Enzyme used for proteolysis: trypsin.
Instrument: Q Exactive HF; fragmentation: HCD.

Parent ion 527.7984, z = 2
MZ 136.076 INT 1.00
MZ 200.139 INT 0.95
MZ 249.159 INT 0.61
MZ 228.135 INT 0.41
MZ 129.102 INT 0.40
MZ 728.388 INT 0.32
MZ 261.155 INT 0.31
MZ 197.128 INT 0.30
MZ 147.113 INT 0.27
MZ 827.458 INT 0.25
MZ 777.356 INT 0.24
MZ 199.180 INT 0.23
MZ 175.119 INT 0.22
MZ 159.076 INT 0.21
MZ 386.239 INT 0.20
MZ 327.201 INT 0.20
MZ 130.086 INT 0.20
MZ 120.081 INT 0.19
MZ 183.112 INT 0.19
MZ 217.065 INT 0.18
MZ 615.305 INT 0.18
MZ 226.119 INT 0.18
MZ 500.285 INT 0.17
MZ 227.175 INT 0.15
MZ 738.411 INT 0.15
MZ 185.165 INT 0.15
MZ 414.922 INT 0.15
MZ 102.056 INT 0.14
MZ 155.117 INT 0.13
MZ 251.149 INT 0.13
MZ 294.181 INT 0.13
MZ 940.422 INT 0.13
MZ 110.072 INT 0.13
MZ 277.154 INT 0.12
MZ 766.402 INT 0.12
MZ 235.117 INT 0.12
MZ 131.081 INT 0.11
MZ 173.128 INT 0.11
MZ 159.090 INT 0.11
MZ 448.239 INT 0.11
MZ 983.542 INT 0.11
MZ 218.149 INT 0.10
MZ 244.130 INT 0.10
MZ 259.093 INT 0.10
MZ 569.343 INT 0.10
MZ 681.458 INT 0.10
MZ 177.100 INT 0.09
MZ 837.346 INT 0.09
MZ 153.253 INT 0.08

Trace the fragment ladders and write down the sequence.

The neutral mass of the precursor (m/z 527.7984, 2+) is 1053.582 Da.

Stepping through the y ions from the C-terminus, beginning from water plus a proton (19.018):
y1 147.113: +128.095 = K
y2 218.149: +71.036 = A
y4 386.239: +168.090 = tentatively A + P, order unknown
y5 500.285: +114.046 = N
y6 615.305: +115.020 = D
y7 728.388: +113.083 = L/I
y8 827.458: +99.070 = V
What is left from the last y ion to MH+: 227.13 = tentatively A + R, or L/I + N, or Q + V, order unknown

b series, N-terminal end first, starting from the mass of a proton (1.007):
b2 228.135: +227.128 = tentatively A + R, or L/I + N, or Q + V, order unknown
b3 327.201: +99.066 = V
b? 766.402: +439.201 = a gap (residues unknown)
MH+ less water exceeds the last b ion by 270.18, corresponding to a gap (residues unknown)

Joining the ladders at b 766.402 and y 386.239: 97.04 = P
Joining the ladders at b 766.402 and y 218.149: 71.05 = A

Putting the steps together: [227.128 Da]VLDNPAAK. This is not a full sequence. L stands for leucine or isoleucine, which have the same mass.

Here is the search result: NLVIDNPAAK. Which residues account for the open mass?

227.128 Da is NL, whose residues add up to 227.127.
The whole peptide comes to 1053.582 Da, against 1053.582 measured.

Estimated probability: 0.99
Peak assignments:
ion	m/z
a2	200.139
b2	228.135
y1-H2O	129.102
y7	728.388
y1	147.113
y8	827.458
y4	386.239
b3	327.201
y1-NH3	130.086
y6	615.305
y5	500.285
a7	738.411
b7	766.402
y2	218.149